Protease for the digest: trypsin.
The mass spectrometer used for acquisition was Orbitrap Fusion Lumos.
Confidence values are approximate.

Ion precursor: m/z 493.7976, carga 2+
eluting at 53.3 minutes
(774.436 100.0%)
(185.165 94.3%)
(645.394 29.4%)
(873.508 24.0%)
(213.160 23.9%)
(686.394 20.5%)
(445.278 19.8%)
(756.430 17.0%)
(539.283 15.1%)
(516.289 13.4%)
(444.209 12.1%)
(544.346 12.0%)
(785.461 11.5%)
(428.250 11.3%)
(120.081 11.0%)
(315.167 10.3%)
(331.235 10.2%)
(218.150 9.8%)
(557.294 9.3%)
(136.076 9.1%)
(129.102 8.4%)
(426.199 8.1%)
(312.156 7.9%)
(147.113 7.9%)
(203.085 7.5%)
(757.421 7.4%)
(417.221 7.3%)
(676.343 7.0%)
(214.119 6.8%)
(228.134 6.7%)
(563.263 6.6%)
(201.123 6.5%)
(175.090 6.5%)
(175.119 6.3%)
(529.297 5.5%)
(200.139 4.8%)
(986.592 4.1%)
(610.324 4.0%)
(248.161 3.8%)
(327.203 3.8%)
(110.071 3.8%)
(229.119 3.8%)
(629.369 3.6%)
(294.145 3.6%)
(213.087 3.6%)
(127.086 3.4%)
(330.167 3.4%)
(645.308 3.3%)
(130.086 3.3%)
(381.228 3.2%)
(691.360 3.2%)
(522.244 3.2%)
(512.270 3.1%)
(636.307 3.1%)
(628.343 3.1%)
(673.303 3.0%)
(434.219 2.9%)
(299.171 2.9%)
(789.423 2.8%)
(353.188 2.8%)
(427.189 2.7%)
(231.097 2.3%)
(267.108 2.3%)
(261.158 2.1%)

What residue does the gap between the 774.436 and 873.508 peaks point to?
Delta = 99.072; match: valine (V) (residue mass 99.068).

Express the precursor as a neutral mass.
M = (m/z − 1.00728) × 2 = 985.581 Da.

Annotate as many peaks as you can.
147.11,y1 +K
218.15,y2 +A
331.24,y3 +L
445.28,y4 +N
544.35,y5 +V
645.39,y6 +T
774.44,y7 +E
873.51,y8 +V
213.16,b2 +LV
129.10,y1-H2O
130.09,y1-NH3
200.14,y2-H2O
201.12,y2-NH3
428.25,y4-NH3
756.43,y7-H2O
185.17,a2
986.59,prec
213.09,internal ET-H2O
214.12,internal VN
228.13,internal NL
229.12,internal VE
231.10,internal ET
299.17,internal NLA
312.16,internal VET-H2O
315.17,internal TVN
327.20,internal VNL
330.17,internal VET
444.21,internal ETVN

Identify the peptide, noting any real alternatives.
#1 LVETVNLAK: 0.99